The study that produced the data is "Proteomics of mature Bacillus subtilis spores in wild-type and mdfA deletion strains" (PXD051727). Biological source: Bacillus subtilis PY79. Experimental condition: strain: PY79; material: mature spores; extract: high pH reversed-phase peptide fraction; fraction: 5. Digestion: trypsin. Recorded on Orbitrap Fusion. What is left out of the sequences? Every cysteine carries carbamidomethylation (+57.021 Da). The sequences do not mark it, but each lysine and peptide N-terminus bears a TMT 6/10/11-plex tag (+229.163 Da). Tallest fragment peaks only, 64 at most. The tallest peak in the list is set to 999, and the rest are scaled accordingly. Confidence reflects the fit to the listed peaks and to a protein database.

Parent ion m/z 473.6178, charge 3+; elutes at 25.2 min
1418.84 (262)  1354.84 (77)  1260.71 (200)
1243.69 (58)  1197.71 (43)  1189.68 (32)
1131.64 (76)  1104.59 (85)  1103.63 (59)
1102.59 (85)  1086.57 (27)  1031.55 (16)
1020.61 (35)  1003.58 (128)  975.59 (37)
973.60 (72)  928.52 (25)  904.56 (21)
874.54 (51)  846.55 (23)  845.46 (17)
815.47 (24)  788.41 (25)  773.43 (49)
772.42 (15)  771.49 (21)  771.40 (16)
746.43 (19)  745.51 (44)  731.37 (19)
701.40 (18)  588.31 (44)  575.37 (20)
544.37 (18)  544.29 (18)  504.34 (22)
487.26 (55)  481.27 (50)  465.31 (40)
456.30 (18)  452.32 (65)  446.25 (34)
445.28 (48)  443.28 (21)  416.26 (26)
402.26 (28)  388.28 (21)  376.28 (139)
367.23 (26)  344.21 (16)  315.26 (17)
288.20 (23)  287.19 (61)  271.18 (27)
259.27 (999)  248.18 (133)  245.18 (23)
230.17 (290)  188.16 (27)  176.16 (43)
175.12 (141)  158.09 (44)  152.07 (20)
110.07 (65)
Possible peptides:
- TDKAEQLR (0.99)
Modifications: only the fixed ones | Molecular formula: C55[13C]8H109N15[15N]2O19 | Monoisotopic mass: 1417.8295 Da | Precursor mass error: +1.5 ppm | Intensity explained: 29% | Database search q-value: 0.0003 | Taxon: Bacillus subtilis | Neutral mass: 1417.832 Da | Residues the ladder does not order: T1-D2
Ion assignments: 175.12: y_1, 288.20: y_2, 416.26: y_3, 973.60: y_6, 446.25: b_2, 402.26: b_3++, 874.54: b_4, 1003.58: b_5, 1131.64: b_6, 158.09: y_1-NH3, 271.18: y_2-NH3, 846.55: a_4, 975.59: a_5, 1418.84: precursor, 230.17: tag ion